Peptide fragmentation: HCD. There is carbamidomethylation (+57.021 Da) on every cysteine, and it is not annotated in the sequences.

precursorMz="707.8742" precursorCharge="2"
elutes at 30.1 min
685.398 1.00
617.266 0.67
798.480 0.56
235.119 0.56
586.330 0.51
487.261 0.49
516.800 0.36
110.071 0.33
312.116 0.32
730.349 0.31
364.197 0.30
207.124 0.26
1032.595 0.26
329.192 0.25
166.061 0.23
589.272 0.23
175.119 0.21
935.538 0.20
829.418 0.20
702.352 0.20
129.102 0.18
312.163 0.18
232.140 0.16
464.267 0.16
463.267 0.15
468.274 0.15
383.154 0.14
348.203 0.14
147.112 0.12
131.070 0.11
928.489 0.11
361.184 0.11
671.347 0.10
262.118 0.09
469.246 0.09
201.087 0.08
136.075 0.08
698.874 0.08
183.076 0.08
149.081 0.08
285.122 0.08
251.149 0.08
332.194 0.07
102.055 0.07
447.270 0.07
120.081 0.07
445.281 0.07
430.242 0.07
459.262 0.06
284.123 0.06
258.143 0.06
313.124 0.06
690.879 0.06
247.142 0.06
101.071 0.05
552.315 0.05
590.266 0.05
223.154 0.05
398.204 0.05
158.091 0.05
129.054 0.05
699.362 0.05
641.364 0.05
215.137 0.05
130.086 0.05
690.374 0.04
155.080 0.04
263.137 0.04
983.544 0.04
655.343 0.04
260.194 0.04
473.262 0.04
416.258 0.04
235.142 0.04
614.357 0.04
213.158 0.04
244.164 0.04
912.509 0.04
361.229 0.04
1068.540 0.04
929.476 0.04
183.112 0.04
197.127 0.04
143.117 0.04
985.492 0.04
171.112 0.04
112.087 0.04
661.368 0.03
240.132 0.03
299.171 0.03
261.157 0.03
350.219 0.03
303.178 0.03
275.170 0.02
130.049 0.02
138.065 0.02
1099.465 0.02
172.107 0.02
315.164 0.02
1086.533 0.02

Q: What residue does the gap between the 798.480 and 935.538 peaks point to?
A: The residue mass of histidine (H) is 137.059, which matches the gap of 137.058.

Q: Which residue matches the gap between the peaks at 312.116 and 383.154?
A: The observed gap, 71.038, agrees with the residue mass of alanine (A), 71.037.

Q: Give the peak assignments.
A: 101.071 -> imm. Q; 102.055 -> imm. E; 110.071 -> imm. H; 112.087 -> imm. R-NH3; 155.080 -> a2; 158.091 -> y1-NH3; 175.119 -> y1; 183.076 -> b2; 201.087 -> internal AE; 207.124 -> internal PH-CO; 213.158 -> internal IV; 223.154 -> internal HI-CO; 232.140 -> y2; 235.119 -> internal PH; 240.132 -> internal VGT-H2O; 251.149 -> internal HI; 258.143 -> internal VGT; 284.123 -> a3; 312.116 -> b3; 312.163 -> y3-NH3; 329.192 -> y3; 348.203 -> internal PHI; 350.219 -> internal HIV; 383.154 -> b4; 430.242 -> y4; 447.270 -> internal PHIV; 468.274 -> y9++; 469.246 -> y5-H2O; 487.261 -> y5; 516.800 -> y10++; 552.315 -> y11++; 586.330 -> y6; 589.272 -> a6; 617.266 -> b6; 685.398 -> y7; 698.874 -> precursor-H2O++; 699.362 -> precursor-NH3++; 702.352 -> a7; 730.349 -> b7; 798.480 -> y8; 829.418 -> b8; 928.489 -> b9; 935.538 -> y9; 1032.595 -> y10; 1068.540 -> b11-H2O

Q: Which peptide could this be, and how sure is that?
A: (pyro)-QAEAPHIVVGTPGR (prob. 0.99)

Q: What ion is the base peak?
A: m/z 685.398: y7, the last 7 residues (VVGTPGR), charge 1+.

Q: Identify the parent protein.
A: Eukaryotic initiation factor 4A-II (EIF4A2, Q14240), residues 149 to 162.